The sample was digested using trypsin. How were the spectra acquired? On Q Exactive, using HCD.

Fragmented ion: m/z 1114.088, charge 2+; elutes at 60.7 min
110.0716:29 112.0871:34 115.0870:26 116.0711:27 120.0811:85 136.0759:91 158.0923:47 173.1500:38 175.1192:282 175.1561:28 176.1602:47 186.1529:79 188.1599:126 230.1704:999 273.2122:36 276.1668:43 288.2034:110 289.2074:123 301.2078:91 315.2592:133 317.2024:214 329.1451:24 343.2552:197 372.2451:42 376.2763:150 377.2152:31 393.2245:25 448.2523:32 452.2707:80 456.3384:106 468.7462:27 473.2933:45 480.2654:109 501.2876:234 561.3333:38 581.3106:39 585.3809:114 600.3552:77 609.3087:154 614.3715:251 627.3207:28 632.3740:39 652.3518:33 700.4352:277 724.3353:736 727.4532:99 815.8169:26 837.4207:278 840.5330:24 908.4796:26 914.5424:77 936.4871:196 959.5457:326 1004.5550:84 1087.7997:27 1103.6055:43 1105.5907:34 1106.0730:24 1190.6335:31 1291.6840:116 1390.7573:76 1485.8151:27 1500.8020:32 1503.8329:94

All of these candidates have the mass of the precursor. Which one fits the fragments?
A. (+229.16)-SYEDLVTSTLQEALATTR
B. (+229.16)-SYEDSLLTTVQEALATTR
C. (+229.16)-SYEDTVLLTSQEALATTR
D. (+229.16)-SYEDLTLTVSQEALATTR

Choice A, (+229.16)-SYEDLVTSTLQEALATTR.

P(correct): 99%
Fragment annotation: 175.1192 y1+ | 276.1668 y2+ | 377.2152 y3+ | 448.2523 y4+ | 561.3333 y5+ | 632.3740 y6+ | 1103.6055 y10+ | 1190.6335 y11+ | 1291.6840 y12+ | 1390.7573 y13+ | 1503.8329 y14+ | 317.2024 b1+ | 480.2654 b2+ | 609.3087 b3+ | 724.3353 b4+ | 837.4207 b5+ | 936.4871 b6+ | 158.0923 y1-NH3+ | 1485.8151 y14-H2O+ | 289.2074 a1+ | 452.2707 a2+ | 581.3106 a3+ | 329.1451 QEA internal | 112.0871 R-NH3 immonium | 136.0759 Y immonium | 230.1704 whole tag
Probable second peptide in the scan: (+229.16)-AAELIANSLATAGDGLIELR/2 at m/z 1114.13, with 288.2034 y2+ | 372.2451 b2+ | 501.2876 b3+ | 614.3715 b4+ | 700.4352 y6+ | 727.4532 b5+ | 1500.8020 y15+